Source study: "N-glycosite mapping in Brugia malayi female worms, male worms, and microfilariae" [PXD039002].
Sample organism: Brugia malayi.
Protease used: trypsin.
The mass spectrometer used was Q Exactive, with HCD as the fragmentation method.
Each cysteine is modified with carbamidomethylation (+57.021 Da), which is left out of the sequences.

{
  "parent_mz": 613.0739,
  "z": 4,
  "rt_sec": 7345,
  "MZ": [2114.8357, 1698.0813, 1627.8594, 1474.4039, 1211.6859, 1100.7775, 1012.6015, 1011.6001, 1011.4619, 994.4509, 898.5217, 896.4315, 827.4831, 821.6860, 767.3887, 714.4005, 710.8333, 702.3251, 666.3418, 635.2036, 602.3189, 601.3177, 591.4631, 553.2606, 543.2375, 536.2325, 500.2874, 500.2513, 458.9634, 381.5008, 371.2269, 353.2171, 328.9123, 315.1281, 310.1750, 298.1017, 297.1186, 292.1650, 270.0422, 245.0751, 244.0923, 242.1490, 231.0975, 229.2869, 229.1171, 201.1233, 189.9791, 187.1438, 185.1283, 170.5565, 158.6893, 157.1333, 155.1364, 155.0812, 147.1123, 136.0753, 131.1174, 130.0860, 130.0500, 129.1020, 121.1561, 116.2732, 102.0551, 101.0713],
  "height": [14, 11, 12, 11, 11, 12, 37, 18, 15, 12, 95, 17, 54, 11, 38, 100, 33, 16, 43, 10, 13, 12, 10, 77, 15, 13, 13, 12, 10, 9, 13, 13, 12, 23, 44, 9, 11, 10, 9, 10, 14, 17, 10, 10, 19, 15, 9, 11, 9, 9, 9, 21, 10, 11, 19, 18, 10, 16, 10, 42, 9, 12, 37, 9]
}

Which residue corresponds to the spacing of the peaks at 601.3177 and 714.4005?
The distance between the peaks is 113.0828, which fits the residue mass of leucine or isoleucine (L/I), 113.0841.

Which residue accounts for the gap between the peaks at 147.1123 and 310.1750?
For a gap of 163.0627, the match is tyrosine (Y), with residue mass 163.0633.

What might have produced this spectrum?
KLETELLAIQADLDETLNEYK (99%)

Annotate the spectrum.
[(714.4005, "b6"), (898.5217, "b8"), (553.2606, "y4"), (827.4831, "b7"), (310.1750, "y2"), (666.3418, "y5"), (129.1020, "y1-H2O"), (767.3887, "y6"), (102.0551, "imm E"), (710.8333, "y12-H2O++"), (315.1281, "internal QAD"), (157.1333, "internal LA-CO"), (229.1171, "internal DL"), (147.1123, "y1"), (1011.6001, "b9"), (136.0753, "imm Y"), (896.4315, "y7"), (242.1490, "internal IQ"), (130.0860, "y1-NH3"), (201.1233, "internal DL-CO"), (1011.4619, "y8"), (244.0923, "internal NE"), (536.2325, "y4-NH3"), (353.2171, "b3-H2O"), (371.2269, "b3"), (601.3177, "b5"), (245.0751, "internal DE"), (292.1650, "y2-H2O"), (231.0975, "internal ET"), (101.0713, "imm Q"), (185.1283, "internal LA")]

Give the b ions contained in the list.
b3, b5, b6, b7, b8 and b9.

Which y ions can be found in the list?
y1, y2, y4, y5, y6, y7 and y8.

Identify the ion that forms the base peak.
Peak at m/z 714.4005, assigned b6: the first 6 residues (KLETEL), charge 1+.

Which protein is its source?
Myosin heavy chain (Q04009), residues 1736 to 1756 (shared; other genes: 2).